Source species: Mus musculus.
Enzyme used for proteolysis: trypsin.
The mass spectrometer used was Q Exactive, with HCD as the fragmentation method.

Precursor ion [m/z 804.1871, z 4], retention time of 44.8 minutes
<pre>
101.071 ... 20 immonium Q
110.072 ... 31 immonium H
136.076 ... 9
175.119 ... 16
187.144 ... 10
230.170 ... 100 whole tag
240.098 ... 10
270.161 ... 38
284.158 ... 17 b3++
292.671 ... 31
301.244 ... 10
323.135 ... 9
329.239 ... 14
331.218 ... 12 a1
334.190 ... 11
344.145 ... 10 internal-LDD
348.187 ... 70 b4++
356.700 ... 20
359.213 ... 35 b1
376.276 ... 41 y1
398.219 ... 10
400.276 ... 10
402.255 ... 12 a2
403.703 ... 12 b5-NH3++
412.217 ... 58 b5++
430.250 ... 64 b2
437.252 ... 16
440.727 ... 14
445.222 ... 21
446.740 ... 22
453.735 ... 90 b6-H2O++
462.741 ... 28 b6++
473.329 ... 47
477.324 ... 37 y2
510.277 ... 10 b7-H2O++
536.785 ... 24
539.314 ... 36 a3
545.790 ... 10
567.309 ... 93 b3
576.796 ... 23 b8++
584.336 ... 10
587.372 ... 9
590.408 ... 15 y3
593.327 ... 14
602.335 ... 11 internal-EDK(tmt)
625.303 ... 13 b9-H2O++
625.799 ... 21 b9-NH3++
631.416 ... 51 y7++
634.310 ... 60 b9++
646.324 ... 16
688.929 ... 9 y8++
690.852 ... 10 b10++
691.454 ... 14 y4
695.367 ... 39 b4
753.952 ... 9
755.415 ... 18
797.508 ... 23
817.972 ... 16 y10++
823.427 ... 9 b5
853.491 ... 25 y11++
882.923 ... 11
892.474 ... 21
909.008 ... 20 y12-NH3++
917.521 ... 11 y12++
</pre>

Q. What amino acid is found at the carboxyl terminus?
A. Lysine (K).

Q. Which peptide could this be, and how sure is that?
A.
- (tmt)-EAHQQTLDDLQAEEDK(tmt)VNTLTK(tmt) | 99%

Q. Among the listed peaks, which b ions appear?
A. b1, b2, b3, b4, b5, b6, b8, b9 and b10.

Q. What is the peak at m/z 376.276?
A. Ion y1 is the peak at m/z 376.276: the last residue (K), charge 1+.

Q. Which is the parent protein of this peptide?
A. Myosin-2 (Myh2, G3UW82), residues 1008 to 1029 (not unique: other genes encoding it, 3).

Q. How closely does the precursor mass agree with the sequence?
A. The calculated m/z is 804.1856, so the error is +1.9 ppm.